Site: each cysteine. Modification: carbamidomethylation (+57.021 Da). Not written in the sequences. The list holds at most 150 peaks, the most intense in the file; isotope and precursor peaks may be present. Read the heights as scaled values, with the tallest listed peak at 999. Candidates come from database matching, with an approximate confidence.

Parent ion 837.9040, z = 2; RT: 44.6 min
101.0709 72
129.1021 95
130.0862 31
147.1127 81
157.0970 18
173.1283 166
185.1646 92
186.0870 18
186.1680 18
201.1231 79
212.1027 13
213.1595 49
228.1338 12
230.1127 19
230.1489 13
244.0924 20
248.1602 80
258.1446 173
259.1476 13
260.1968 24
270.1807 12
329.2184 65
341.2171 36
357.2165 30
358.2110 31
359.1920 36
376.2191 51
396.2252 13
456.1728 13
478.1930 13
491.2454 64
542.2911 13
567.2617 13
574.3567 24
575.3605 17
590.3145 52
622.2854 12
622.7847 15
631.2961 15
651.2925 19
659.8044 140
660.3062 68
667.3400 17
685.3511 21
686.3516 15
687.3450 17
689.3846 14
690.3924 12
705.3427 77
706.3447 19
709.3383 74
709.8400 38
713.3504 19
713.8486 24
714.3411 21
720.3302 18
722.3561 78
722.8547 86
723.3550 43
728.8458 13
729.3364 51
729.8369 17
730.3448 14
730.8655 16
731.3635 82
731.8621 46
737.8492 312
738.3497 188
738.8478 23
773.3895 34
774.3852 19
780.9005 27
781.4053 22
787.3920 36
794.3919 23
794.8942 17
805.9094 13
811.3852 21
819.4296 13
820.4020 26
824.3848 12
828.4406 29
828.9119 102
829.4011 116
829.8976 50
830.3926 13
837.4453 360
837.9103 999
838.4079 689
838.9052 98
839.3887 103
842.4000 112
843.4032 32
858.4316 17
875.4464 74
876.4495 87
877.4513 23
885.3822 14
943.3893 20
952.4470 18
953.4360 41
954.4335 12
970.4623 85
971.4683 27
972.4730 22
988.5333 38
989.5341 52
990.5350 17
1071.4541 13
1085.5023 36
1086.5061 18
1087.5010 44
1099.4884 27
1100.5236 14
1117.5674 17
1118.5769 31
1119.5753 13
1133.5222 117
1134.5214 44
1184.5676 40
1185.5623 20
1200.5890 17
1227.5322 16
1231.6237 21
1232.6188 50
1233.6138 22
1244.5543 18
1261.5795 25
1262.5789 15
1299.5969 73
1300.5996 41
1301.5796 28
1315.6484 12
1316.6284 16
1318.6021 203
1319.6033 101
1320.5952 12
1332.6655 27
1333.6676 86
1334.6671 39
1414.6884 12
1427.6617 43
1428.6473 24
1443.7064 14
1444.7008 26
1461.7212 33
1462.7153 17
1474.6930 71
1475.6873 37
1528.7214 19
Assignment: SIGVGQYQHDVDQTK (very high, 99%)
Molecular formula: C71H111N21O26
Bonds covered: 12 of 14
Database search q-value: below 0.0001
Measured neutral mass: 1673.793 Da
Order not shown by the fragments: Y7-Q8, H9-D10
Fragment annotation: 147.1127 [y1], 248.1602 [y2], 376.2191 [y3], 491.2454 [y4], 590.3145 [y5], 842.4000 [y7], 1133.5222 [y9], 567.2617 [y9²⁺], 1261.5795 [y10], 631.2961 [y10²⁺], 1318.6021 [y11], 659.8044 [y11²⁺], 709.3383 [y12²⁺], 1474.6930 [y13], 737.8492 [y13²⁺], 794.3919 [y14²⁺], 201.1231 [b2], 258.1446 [b3], 357.2165 [b4], 542.2911 [b6], 1085.5023 [b10], 1184.5676 [b11], 1299.5969 [b12], 1427.6617 [b13], 129.1021 [y1-H2O], 130.0862 [y1-NH3], 358.2110 [y3-H2O], 359.1920 [y3-NH3], 824.3848 [y7-H2O], 1244.5543 [y10-NH3], 622.2854 [y10-H2O²⁺], 622.7847 [y10-NH3²⁺], 1301.5796 [y11-NH3], 651.2925 [y11-NH3²⁺], 728.8458 [y13-H2O²⁺], 729.3364 [y13-NH3²⁺], 396.2252 [b5-H2O], 687.3450 [b7-H2O], 173.1283 [a2], 230.1489 [a3], 329.2184 [a4], 829.4011 [precursor-NH3²⁺], 837.9103 [precursor²⁺], 157.0970 [internal GV], 186.0870 [internal GQ], 212.1027 [internal QT-H2O], 230.1127 [internal QT], 244.0924 [internal DQ], 270.1807 [internal IGV], 101.0709 [immonium Q], 259.1476 [b3 isotope], 660.3062 [y11²⁺ isotope], 709.8400 [y12²⁺ isotope], 729.8369 [y13-NH3²⁺ isotope], 730.3448 [y13-NH3²⁺ 2nd isotope], 738.3497 [y13²⁺ isotope], 738.8478 [y13²⁺ 2nd isotope], 794.8942 [y14²⁺ isotope], 829.8976 [precursor-NH3²⁺ isotope], 830.3926 [precursor-NH3²⁺ 2nd isotope], 838.4079 [precursor²⁺ isotope], 838.9052 [precursor²⁺ 2nd isotope], 843.4032 [y7 isotope], 1086.5061 [b10 isotope], 1134.5214 [y9 isotope], 1185.5623 [b11 isotope], 1262.5789 [y10 isotope], 1300.5996 [b12 isotope], 1319.6033 [y11 isotope], 1320.5952 [y11 2nd isotope], 1475.6873 [y13 isotope]
Probable co-eluting peptide: LVQTNEIGEDGKEIK, charge 2, m/z 836.94; its peaks: 213.1595 [b2], 260.1968 [y2], 341.2171 [b3], 574.3567 [y5], 685.3511 [b6], 689.3846 [y6], 875.4464 [y8], 988.5333 [y9], 1117.5674 [y10], 1231.6237 [y11], 1332.6655 [y12]

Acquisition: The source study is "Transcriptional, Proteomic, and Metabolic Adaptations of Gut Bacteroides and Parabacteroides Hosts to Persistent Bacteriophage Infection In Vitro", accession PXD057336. Cleaved with trypsin. Setup: Orbitrap Exploris 480, HCD.